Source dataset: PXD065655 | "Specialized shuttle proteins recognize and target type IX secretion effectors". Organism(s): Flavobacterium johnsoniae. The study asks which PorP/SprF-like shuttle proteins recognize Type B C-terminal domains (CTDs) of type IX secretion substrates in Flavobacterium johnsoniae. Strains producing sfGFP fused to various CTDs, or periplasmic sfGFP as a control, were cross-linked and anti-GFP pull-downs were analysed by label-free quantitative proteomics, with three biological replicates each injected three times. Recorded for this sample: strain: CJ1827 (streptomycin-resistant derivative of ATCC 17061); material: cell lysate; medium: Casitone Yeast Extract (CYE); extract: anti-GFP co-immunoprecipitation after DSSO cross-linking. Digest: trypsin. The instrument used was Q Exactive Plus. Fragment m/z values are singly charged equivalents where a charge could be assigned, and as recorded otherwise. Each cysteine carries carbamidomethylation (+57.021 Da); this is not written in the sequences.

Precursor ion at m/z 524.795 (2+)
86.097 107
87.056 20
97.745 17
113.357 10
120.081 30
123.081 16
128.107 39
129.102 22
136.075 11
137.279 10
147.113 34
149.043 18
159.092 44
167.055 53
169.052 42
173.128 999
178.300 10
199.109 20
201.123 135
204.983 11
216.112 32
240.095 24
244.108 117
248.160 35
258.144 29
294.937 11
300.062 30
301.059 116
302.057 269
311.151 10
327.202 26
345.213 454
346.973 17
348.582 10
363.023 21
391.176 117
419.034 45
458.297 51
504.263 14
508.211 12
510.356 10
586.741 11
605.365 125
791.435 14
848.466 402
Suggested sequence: SIGWFLPTK, probability 99%
Modifications: none
Theoretical neutral mass: 1047.5753 Da
Cleavages seen: 7 of 8
From protein: Murein L,D-transpeptidase YcbB/YkuD (SAMN05444388_101617, A0A1M5GY55)
Protein positions: 164-172
Observed mass: 1047.575 Da
Stretches of unproven order: S1-I2
Fragment assignments:
- 147.11: y1
- 248.16: y2
- 345.21: y3
- 458.30: y4
- 605.37: y5
- 848.47: y7
- 201.12: b2
- 258.14: b3
- 129.10: y1-H2O
- 327.20: y3-H2O
- 173.13: a2
- 199.11: int PT
- 216.11: int GW-CO
- 244.11: int GW
- 391.18: int GWF
- 504.26: int IGWF
- 86.10: L/I immonium
- 120.08: F immonium
- 159.09: W immonium